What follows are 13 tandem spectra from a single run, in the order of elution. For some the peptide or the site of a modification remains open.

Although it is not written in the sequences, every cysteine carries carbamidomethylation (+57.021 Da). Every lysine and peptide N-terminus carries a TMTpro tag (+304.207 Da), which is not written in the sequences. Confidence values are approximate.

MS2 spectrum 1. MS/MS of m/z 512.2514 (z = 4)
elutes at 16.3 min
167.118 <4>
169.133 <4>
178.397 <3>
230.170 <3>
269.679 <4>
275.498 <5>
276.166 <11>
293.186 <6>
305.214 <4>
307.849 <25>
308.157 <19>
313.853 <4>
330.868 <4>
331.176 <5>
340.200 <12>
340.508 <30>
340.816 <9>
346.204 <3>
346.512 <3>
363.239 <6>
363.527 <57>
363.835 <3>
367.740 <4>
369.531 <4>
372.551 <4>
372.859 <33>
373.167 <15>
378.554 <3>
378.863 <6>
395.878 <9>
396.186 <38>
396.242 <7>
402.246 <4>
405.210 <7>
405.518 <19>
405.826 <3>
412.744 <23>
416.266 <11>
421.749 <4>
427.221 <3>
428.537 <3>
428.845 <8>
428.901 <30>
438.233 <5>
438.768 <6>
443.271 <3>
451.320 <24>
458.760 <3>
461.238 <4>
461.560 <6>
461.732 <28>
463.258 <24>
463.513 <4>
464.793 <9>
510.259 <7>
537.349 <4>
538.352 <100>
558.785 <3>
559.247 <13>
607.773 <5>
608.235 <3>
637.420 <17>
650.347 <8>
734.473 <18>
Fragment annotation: y2(2+) = 269.68, cleaved tag = 305.21, y4(2+) = 367.74, b6(3+) = 405.83, y5(2+) = 416.27, b4-98(2+) = 427.22, y1 = 451.32, y6(2+) = 464.79, y2 = 538.35, b6-98(2+) = 559.25, b7-98(2+) = 607.77, b6(2+) = 608.24, y3 = 637.42, y4 = 734.47
Candidate sequences:
  S(ph)RS(ph)RS(ph)PPPVSK, probability 98%

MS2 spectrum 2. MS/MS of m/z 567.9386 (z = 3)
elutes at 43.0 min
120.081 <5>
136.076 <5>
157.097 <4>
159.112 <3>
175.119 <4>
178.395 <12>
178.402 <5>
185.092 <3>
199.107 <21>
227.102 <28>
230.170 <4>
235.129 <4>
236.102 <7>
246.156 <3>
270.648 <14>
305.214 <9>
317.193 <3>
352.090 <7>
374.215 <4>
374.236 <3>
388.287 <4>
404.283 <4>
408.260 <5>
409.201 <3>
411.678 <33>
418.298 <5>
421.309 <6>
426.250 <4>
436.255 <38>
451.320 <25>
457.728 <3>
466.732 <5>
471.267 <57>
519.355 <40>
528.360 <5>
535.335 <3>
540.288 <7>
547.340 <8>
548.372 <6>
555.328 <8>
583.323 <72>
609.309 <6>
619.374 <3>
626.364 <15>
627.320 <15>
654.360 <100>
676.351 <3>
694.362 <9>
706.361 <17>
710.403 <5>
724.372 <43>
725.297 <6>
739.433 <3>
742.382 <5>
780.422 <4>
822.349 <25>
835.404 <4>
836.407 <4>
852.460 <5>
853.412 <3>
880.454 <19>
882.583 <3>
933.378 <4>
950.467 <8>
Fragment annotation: imm. F = 120.08, internal PS-28 = 157.10, y1 = 175.12, internal PS = 185.09, internal PE-28 = 199.11, internal PE = 227.10, y2 = 246.16, y6-98(2+) = 270.65, cleaved tag = 305.21, y3 = 317.19, internal PSS(ph) = 352.09, y4 = 374.22, a1 = 408.26, y8(2+) = 411.68, b1 = 436.26, y5 = 471.27, y6-98 = 540.29, a2 = 555.33, b2 = 583.32, a3 = 626.36, y7-98 = 627.32, b3 = 654.36, y8-98 = 724.37, y7 = 725.30, y8 = 822.35, a5 = 852.46, y9-98 = 853.41, b5 = 880.45, y9-18 = 933.38, y10-98 = 950.47
Candidate sequences:
  MFAPEPSS(ph)PGAAR, probability 98%

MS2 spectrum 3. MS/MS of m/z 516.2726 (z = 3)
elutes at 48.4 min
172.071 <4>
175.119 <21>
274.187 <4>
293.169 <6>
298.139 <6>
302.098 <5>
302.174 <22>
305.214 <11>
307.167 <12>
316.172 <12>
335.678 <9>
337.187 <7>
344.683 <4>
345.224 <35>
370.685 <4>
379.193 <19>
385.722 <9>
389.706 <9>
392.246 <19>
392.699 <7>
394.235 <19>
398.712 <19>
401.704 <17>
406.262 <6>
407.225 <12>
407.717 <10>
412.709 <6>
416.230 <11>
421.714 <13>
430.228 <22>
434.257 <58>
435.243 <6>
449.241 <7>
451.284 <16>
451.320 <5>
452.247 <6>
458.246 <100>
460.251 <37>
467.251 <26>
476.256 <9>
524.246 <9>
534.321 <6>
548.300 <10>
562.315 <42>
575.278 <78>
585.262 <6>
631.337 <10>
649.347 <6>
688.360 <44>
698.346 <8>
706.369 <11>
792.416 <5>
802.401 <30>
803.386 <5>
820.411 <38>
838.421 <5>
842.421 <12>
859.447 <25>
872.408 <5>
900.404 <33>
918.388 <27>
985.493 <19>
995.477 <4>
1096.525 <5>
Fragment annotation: y1 = 175.12, y2 = 274.19, internal IS(-h2o)D = 298.14, internal DDA = 302.10, cleaved tag = 305.21, y6-18(2+) = 335.68, y6(2+) = 344.68, y3 = 345.22, a1 = 406.26, b1 = 434.26, y4 = 460.25, a2 = 534.32, b2 = 562.32, y5 = 575.28, y6 = 688.36, y7 = 803.39, b5-17 = 842.42, b5 = 859.45, y8 = 872.41, y9 = 985.49, y10-17 = 1096.53
Candidate sequences:
  EQIS(-h2o)DIDDAVR, probability 90%

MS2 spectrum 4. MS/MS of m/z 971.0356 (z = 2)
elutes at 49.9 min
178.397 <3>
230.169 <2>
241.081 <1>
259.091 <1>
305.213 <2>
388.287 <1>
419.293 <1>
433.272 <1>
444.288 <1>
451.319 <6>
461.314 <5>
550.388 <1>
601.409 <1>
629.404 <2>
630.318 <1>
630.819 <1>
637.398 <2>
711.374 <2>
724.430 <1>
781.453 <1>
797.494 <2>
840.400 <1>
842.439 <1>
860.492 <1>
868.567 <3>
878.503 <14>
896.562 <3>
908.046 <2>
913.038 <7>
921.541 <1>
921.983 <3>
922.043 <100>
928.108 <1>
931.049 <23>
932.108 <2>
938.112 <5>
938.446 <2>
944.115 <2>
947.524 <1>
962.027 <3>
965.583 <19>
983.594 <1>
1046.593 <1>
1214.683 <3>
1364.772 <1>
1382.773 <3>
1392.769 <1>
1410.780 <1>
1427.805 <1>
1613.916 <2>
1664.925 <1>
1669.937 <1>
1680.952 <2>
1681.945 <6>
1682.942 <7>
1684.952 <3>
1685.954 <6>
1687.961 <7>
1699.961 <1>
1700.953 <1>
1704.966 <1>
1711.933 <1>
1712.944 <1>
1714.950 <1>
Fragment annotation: cleaved tag = 305.21, y1 = 451.32, b1 = 461.31, a3 = 601.41, b3 = 629.40, y2 = 637.40, y3 = 724.43, y4 = 781.45, b5 = 797.49, y5-18 = 860.49, a6 = 868.57, y5 = 878.50, b6 = 896.56, precursor-98(2+) = 922.04, y6-98 = 947.52, precursor-18(2+) = 962.03, b7-98 = 965.58, y7-98 = 1046.59, y9-98 = 1214.68, y11-98 = 1382.77, b11-98 = 1392.77
Candidate sequences:
  RPAPAVS(ph)PGSWK, probability 99%

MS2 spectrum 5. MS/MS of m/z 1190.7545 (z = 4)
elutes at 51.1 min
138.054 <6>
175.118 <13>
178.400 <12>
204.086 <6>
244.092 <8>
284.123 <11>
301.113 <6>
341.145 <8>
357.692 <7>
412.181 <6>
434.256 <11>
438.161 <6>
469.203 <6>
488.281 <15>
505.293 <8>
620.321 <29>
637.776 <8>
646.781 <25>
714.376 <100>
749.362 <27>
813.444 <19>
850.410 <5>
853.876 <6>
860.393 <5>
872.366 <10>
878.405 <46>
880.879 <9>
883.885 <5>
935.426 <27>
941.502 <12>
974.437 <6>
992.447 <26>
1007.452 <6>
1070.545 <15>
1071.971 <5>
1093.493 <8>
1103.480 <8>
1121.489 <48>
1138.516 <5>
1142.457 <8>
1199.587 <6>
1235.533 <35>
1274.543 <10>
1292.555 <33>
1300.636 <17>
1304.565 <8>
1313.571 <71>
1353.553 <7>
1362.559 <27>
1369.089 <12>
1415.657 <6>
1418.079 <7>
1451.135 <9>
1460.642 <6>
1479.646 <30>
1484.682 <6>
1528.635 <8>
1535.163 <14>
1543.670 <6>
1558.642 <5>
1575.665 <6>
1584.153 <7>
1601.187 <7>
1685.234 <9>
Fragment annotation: y1 = 175.12, internal EN = 244.09, internal PAD = 284.12, internal GEN = 301.11, internal GPAD = 341.15, y6(2+) = 357.69, internal PADQ = 412.18, b1 = 434.26, internal PADQG = 469.20, y4 = 488.28, b2 = 505.29, b3 = 620.32, y6 = 714.38, b4 = 749.36, y7 = 813.44, a5 = 850.41, b5-18 = 860.39, b5 = 878.41, b6 = 935.43, y8 = 941.50, b7-18 = 974.44, b7 = 992.45, y17-98(2+) = 1007.45, y9 = 1070.55, y18-98(2+) = 1071.97, a8 = 1093.49, b8-18 = 1103.48, b8 = 1121.49, y10 = 1199.59, b9 = 1235.53, b10-18 = 1274.54, b10 = 1292.56, y11 = 1300.64, y22-98(2+) = 1313.57, y22-18(2+) = 1353.55, y22(2+) = 1362.56, y12 = 1415.66, y23-17(2+) = 1418.08, y24-98(2+) = 1451.14, b12 = 1460.64, y25-98(2+) = 1479.65, y13-98 = 1484.68, y25(2+) = 1528.64, y26-98(2+) = 1543.67, b13-17 = 1558.64, b13 = 1575.67, y26-17(2+) = 1584.15, y27-98(2+) = 1601.19, y29-98(2+) = 1685.23
Candidate sequences:
  EADEEGGENGPADQGFQPQEEEEREDS(ph)DTEEQVPEALER isolated at M+1, probability 99%

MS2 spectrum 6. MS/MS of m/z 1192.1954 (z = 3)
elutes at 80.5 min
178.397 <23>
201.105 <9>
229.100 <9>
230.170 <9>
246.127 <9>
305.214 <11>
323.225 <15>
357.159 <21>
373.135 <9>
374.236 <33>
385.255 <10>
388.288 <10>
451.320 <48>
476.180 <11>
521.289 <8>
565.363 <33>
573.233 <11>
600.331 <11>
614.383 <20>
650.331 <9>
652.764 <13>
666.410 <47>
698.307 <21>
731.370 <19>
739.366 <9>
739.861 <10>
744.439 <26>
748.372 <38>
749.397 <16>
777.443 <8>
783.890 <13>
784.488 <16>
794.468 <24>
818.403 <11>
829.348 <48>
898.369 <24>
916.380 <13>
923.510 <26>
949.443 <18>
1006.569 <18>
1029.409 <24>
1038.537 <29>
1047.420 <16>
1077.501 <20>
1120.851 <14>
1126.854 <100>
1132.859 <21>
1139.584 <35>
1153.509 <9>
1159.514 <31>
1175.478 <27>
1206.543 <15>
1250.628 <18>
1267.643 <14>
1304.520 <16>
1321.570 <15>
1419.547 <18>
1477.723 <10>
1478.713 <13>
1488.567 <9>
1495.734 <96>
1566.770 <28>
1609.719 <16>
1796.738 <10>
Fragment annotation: internal PM-28 = 201.11, internal PM = 229.10, cleaved tag = 305.21, internal PMQ = 357.16, internal QED = 373.14, y1 = 451.32, internal SMQE = 476.18, y2 = 565.36, internal PMQTD = 573.23, b3-98 = 600.33, y3 = 666.41, b3 = 698.31, b4-98 = 731.37, y10-18(2+) = 739.37, y10-17(2+) = 739.86, y10(2+) = 748.37, y4-17 = 777.44, y11(2+) = 783.89, y4 = 794.47, b5-98 = 818.40, b4 = 829.35, b5-18 = 898.37, b5 = 916.38, y5 = 923.51, b6-98 = 949.44, b6-18 = 1029.41, y6 = 1038.54, b6 = 1047.42, b7-98 = 1077.50, y7 = 1139.58, b7 = 1175.48, b8-98 = 1206.54, y8-17 = 1250.63, y8 = 1267.64, b8 = 1304.52, b9-98 = 1321.57, b9 = 1419.55, y10-18 = 1477.72, y10-17 = 1478.71, y10 = 1495.73, y11 = 1566.77, b13-98 = 1796.74
Candidate sequences:
  S(ph)PEMSMQEDCISDIAPMQTDEQTNK isolated at M+1, probability 99%

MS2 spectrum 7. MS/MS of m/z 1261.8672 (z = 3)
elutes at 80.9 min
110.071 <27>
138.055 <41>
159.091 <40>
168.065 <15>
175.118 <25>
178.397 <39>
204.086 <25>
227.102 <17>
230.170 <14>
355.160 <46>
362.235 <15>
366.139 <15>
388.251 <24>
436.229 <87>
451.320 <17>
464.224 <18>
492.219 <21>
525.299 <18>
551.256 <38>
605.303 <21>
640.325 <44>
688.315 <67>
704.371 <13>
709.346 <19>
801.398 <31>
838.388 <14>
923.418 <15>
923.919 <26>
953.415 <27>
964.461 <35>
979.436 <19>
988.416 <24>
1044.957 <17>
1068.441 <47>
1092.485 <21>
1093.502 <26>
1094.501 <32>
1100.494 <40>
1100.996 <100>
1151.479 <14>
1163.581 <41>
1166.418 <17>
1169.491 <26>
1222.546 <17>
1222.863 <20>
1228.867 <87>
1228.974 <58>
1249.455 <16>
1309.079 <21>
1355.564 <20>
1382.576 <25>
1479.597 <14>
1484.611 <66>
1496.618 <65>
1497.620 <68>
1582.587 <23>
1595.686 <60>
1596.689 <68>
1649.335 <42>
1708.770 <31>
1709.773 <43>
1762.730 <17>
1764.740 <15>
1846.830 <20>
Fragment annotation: imm. H = 110.07, imm. W = 159.09, y1 = 175.12, internal EP = 227.10, internal PEQ = 355.16, b1 = 362.24, y3 = 436.23, internal PEQH = 492.22, b2 = 525.30, y4 = 551.26, internal PEQHL = 605.30, b3 = 640.33, y5 = 688.32, internal PEQHLV = 704.37, b4-98 = 709.35, y6 = 801.40, b5-98 = 838.39, y14(2+) = 923.42, y14(2+) M+1 = 923.92, b6-98 = 953.42, y7 = 964.46, b14-98(2+) = 988.42, b15-98(2+) = 1044.96, b7-98 = 1068.44, y8 = 1093.50, y8 M+1 = 1094.50, y17(2+) = 1100.49, y17(2+) M+1 = 1101.00, b7 = 1166.42, b8-98 = 1169.49, y9 = 1222.55, b8-18 = 1249.46, b9-98 = 1355.56, y10 = 1382.58, y11-17 = 1479.60, b10-98 = 1484.61, y11 = 1496.62, y11 M+1 = 1497.62, b10 = 1582.59, y12 = 1595.69, y12 M+1 = 1596.69, y13 = 1708.77, y13 M+1 = 1709.77
Candidate sequences:
  GYDS(ph)EDDTWEPEQHLVNCEEYIHDFNR isolated at M+2, probability 99%

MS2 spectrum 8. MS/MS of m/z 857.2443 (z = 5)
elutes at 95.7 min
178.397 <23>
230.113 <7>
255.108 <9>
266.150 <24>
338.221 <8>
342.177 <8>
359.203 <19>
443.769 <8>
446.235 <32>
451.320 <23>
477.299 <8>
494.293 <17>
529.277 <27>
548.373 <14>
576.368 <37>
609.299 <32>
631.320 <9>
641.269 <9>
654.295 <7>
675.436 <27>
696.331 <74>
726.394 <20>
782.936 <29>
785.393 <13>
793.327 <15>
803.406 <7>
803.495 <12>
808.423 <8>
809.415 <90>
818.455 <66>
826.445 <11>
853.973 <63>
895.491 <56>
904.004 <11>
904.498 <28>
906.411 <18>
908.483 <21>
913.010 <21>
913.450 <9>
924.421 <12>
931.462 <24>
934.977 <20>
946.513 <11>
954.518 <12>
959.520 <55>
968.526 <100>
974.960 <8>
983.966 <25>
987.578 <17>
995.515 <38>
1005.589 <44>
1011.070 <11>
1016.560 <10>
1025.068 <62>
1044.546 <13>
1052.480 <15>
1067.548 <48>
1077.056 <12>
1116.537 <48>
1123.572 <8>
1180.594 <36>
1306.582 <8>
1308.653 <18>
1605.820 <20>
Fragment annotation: internal QT = 230.11, internal PPA = 266.15, y3-17 = 342.18, y3 = 359.20, y4 = 446.24, b2 = 477.30, a3 = 548.37, b3 = 576.37, y5 = 609.30, internal PPHDLA = 631.32, b4 = 675.44, y6 = 696.33, b11(2+) = 726.39, b12(2+) = 782.94, b5 = 803.50, y7 = 809.42, b13(2+) = 818.46, b14(2+) = 853.97, b15-18(2+) = 895.49, b15(2+) = 904.50, y8 = 908.48, y18-98(2+) = 934.98, b16-18(2+) = 959.52, b16(2+) = 968.53, y18-18(2+) = 974.96, y18(2+) = 983.97, b7-18 = 987.58, y9 = 995.52, b7 = 1005.59, b17-17(2+) = 1016.56, b17(2+) = 1025.07, y21-98(2+) = 1067.55, y21(2+) = 1116.54, y10 = 1123.57, y11 = 1180.59, y12 = 1308.65, y15 = 1605.82
Candidate sequences:
  TAVVQTTPPHDLAATQIPPAPPS(ph)PSIQGQSVLSYSPSR isolated at M+2, probability 98%

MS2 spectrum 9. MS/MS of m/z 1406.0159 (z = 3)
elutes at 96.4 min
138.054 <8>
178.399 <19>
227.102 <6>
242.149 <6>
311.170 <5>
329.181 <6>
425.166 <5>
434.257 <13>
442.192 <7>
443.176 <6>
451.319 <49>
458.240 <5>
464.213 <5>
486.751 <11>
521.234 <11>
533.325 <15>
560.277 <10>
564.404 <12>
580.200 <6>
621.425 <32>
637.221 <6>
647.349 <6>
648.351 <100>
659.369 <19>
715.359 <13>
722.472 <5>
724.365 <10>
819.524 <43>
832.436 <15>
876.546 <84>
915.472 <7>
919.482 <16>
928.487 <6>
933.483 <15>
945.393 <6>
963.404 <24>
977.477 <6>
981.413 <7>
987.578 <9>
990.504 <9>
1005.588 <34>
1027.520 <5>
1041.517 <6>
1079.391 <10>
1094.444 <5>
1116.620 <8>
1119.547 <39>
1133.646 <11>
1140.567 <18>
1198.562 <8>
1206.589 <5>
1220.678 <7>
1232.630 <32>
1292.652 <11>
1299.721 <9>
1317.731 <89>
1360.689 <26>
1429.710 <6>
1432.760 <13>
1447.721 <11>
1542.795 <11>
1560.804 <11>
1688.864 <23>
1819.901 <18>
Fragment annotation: internal PE = 227.10, internal LQ = 242.15, internal LQS-18 = 311.17, internal LQS = 329.18, b1 = 434.26, internal PSQE = 442.19, internal PESE = 443.18, y1 = 451.32, b2 = 533.33, y2 = 564.40, internal PS(ph)SLD = 580.20, y3 = 621.43, b3 = 648.35, y10(2+) = 659.37, y4 = 722.47, y5 = 819.52, b5 = 832.44, y6 = 876.55, b6-18 = 915.47, y16-98(2+) = 928.49, b6 = 933.48, y16(2+) = 977.48, y7-18 = 987.58, b7 = 990.50, y7 = 1005.59, y8-17 = 1116.62, b8 = 1119.55, y8 = 1133.65, y20(2+) = 1198.56, y9 = 1220.68, b9 = 1232.63, y10-18 = 1299.72, y10 = 1317.73, b10 = 1360.69, b11-18 = 1429.71, y11 = 1432.76, b11 = 1447.72, b12-18 = 1542.80, b12 = 1560.80, b13 = 1688.86, b14 = 1819.90
Candidate sequences:
  EVDPSTGELQSLQMPESEGPS(ph)SLDPSQEGPTGLK isolated at M+1, probability 50%
  EVDPSTGELQSLQMPESEGPSS(ph)LDPSQEGPTGLK isolated at M+1, probability 40%
  EVDPSTGELQSLQMPES(ph)EGPSSLDPSQEGPTGLK isolated at M+1, probability 10%

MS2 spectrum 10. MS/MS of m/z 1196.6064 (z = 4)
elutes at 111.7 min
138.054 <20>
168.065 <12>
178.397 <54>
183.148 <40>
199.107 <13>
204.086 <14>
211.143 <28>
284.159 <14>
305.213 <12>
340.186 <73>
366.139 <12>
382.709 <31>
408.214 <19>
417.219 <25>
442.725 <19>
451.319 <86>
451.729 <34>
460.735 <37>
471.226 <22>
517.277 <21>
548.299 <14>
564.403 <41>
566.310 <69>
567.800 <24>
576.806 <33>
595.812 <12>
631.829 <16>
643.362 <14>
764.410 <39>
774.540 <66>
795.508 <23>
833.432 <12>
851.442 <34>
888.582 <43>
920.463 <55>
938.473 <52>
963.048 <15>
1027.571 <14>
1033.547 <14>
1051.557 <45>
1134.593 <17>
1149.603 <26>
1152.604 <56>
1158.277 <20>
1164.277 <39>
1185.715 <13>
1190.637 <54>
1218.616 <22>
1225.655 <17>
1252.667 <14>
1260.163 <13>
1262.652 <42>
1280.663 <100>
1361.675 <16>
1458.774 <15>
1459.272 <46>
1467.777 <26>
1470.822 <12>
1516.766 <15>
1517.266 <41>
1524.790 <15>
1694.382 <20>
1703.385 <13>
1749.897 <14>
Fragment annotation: internal PI-28 = 183.15, internal PT = 199.11, internal PI = 211.14, cleaved tag = 305.21, internal PIE = 340.19, y1 = 451.32, internal PIEM = 471.23, b3-18 = 548.30, y2 = 564.40, b3 = 566.31, b5 = 764.41, y4 = 774.54, b6-18 = 833.43, b6 = 851.44, y5 = 888.58, b7-18 = 920.46, b7 = 938.47, b8-18 = 1033.55, b8 = 1051.56, b9-18 = 1134.59, b9 = 1152.60, y19(2+) = 1190.64, a10 = 1252.67, b10-18 = 1262.65, b10 = 1280.66, y25-98(2+) = 1467.78, y11 = 1470.82, y25(2+) = 1516.77, y25(2+) M+1 = 1517.27
Candidate sequences:
  SSSPTSSLTQPIEMPTLSSS(ph)PTEERPTVGPGQQDNPLLK isolated at M+1, probability 55%
  SSSPTSSLTQPIEMPTLS(ph)SSPTEERPTVGPGQQDNPLLK isolated at M+1, probability 15%
  SSSPTSSLTQPIEMPTLSS(ph)SPTEERPTVGPGQQDNPLLK isolated at M+1, probability 10%
  SSSPTSSLTQPIEMPT(ph)LSSSPTEERPTVGPGQQDNPLLK isolated at M+1, probability 5%

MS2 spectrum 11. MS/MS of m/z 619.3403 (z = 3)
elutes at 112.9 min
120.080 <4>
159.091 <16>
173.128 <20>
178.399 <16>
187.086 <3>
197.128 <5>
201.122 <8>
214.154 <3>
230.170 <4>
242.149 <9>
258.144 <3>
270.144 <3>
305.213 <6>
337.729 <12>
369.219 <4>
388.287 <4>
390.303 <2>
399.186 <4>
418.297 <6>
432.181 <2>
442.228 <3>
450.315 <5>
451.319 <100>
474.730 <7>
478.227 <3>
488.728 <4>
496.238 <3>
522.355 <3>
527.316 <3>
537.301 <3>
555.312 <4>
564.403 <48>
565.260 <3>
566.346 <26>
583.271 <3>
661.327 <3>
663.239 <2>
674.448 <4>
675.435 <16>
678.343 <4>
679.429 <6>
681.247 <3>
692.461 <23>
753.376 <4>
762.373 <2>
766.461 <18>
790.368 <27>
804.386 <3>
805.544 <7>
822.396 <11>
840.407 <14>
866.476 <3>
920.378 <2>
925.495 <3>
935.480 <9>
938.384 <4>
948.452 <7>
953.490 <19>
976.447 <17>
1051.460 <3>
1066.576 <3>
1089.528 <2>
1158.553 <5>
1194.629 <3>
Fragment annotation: imm. W = 159.09, cleaved tag = 305.21, a1 = 390.30, b1 = 418.30, y1 = 451.32, y2 = 566.35, b2 = 661.33, y3 = 679.43, a3 = 762.37, y4 = 766.46, b3 = 790.37, a4 = 948.45, b4 = 976.45, b5 = 1089.53, b6-18 = 1158.55
Candidate sequences:
  LY(ph)EWISIDK isolated at M+1, probability 90%

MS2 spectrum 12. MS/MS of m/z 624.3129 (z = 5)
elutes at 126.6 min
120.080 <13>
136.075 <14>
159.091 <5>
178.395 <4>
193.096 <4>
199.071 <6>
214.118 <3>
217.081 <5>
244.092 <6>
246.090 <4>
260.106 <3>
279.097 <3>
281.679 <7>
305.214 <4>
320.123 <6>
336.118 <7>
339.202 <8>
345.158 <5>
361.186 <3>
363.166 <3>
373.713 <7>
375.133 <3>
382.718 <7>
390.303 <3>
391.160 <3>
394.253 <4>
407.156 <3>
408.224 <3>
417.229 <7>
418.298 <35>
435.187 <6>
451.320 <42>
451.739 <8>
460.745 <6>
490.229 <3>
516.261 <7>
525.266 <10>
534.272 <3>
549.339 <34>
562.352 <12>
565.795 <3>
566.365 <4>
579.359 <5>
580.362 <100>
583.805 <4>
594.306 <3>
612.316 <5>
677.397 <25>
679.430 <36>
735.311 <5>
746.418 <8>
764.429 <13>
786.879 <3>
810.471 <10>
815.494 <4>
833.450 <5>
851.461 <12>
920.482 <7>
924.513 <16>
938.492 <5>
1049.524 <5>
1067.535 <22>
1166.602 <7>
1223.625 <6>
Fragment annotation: imm. F = 120.08, imm. Y = 136.08, internal SE-18 = 199.07, internal VN = 214.12, internal SE = 217.08, internal AGD = 244.09, internal NM = 246.09, internal MQ = 260.11, internal YD = 279.10, y2-18(2+) = 281.68, cleaved tag = 305.21, internal GDF = 320.12, internal GYD = 336.12, internal VNM = 345.16, internal FVN = 361.19, internal MAGD = 375.13, a1 = 390.30, internal AGDF = 391.16, internal GYDA = 407.16, b1 = 418.30, internal VGYD = 435.19, y1 = 451.32, b2 = 549.34, y2-18 = 562.35, y2 = 580.36, b3 = 677.40, y3 = 679.43, b4-18 = 746.42, b4 = 764.43, y4 = 810.47, b5-18 = 833.45, b5 = 851.46, b6-18 = 920.48, y5 = 924.51, b6 = 938.49, b7-18 = 1049.52, b7 = 1067.54, b8 = 1166.60, b9 = 1223.63
Candidate sequences:
  IMQSSSEVGYDAMAGDFVNMVEK isolated at M+1, probability 99%

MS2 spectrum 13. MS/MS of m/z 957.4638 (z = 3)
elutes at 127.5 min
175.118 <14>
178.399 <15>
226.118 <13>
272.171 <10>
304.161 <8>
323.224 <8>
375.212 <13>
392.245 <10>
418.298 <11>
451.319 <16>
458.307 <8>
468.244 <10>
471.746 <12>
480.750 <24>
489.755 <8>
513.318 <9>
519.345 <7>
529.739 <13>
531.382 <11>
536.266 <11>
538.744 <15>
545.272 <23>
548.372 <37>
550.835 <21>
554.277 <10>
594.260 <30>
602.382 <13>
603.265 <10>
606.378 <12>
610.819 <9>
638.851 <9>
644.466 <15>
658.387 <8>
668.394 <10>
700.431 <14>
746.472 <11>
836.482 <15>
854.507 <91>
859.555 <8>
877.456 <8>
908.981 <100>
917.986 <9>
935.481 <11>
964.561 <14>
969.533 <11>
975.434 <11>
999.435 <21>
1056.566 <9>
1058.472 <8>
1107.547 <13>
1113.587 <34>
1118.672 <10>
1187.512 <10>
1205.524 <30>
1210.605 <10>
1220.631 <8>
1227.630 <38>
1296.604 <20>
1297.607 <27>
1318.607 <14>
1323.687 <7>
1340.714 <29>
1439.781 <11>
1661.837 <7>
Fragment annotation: y1 = 175.12, y2 = 304.16, b1 = 392.25, b3 = 602.38, b6 = 935.48, y9-98 = 999.44, y12-98 = 1296.60, y12-98 M+1 = 1297.61
Candidate sequences:
  SPIM(ox)ADLN(deam)LSLPSIPEVAS(ph)DDER, probability 65%
  SPIM(ox)ADLNLSLPSIPEVAS(ph)DDER isolated at M+1, probability 15%

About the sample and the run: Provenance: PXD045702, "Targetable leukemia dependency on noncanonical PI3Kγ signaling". The sample is from Homo sapiens. Sample conditions: extract: phosphopeptide enrichment (Fe-NTA). The protein sample was treated with trypsin for digestion. MS/MS on Orbitrap Fusion Lumos, fragmentation by HCD.